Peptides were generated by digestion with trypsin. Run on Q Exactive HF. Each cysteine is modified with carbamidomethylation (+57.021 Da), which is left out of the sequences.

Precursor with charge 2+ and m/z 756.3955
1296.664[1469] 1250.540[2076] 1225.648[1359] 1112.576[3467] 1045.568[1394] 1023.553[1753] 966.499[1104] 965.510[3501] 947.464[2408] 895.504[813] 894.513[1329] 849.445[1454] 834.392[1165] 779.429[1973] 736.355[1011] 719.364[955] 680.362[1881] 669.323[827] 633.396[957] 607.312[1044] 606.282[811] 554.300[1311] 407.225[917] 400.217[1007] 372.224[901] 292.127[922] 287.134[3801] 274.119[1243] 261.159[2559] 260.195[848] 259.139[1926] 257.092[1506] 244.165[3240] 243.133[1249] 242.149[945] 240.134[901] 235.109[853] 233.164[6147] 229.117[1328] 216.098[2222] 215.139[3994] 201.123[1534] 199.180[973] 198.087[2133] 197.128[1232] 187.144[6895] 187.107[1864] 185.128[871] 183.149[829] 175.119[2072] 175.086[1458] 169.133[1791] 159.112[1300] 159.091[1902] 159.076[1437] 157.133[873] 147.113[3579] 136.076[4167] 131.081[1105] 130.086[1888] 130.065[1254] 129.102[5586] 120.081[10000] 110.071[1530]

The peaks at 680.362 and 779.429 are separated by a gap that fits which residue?
Gap of 99.067 observed, consistent with residue mass 99.068 for valine (V).

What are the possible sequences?
ASGAIFWVYQLEK (confidence 0.98)

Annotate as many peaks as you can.
y1 +K (147.113); y5 (680.362); y6 +V (779.429); y7 +W (965.510); y8 +F (1112.576); b2 +AS (159.076); b3 +G (216.098); b4 +A (287.134); b5 +I (400.217); y1-H2O (129.102); y1-NH3 (130.086); b3-H2O (198.087); a2 (131.081); a4 (259.139); a5 (372.224); GAI internal (242.149); immonium F (120.081); immonium Y (136.076); immonium W (159.091)

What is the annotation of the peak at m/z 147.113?
Ion y1 is the peak at m/z 147.113: the last residue (K), charge 1+.

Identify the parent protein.
non-specific serine/threonine protein kinase (A0A7M7LTR7), residues 556 to 568 (not unique: other genes encoding it, 4).

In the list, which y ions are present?
y1, y5, y6, y7 and y8.

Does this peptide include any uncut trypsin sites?
Zero missed sites.